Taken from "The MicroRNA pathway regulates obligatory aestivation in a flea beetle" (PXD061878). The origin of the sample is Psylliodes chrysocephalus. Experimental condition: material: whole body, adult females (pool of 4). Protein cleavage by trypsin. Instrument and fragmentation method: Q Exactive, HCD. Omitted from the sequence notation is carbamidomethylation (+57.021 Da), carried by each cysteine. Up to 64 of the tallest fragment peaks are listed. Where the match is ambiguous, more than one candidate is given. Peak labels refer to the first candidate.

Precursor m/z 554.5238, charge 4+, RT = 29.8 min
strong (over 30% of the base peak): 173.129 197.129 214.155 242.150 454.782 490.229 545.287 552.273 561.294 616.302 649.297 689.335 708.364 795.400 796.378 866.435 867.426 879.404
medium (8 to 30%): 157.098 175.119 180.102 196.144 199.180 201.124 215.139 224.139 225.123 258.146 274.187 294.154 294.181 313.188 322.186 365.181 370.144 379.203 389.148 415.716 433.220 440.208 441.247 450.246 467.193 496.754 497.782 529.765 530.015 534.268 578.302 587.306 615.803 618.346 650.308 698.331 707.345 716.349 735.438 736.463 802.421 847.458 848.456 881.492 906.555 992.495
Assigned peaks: 689.34 -> b6-H2O; 616.30 -> y9-NH3++; 552.27 -> y8-NH3++; 879.40 -> y6; 716.35 -> y5; 587.31 -> y4; 215.14 -> a2; 450.25 -> y3; 440.21 -> y6++; 175.12 -> y1; 615.80 -> y9-H2O++; 698.33 -> y10++; 992.50 -> y7; 433.22 -> b4-H2O; 802.42 -> b7-H2O; 496.75 -> y7++; 707.35 -> b6; 225.12 -> b2-H2O; 322.19 -> y2; 294.15 -> y4++
Candidate peptides:
1) ELAHQQIM(+15.99)QQIYEHQFR - high
Mods: oxidation on M8 | Elemental formula: C97H147N29O29S | Error: +0.9 ppm | Share of listed intensity explained: 28% | Bond coverage: 9 of 16 | Source protein: Uncharacterized protein (PSYICH_LOCUS2143, A0A9P0CI49) | Location: 263-279 | Order not fixed by the main ion series: E1-Q6, M8-Q10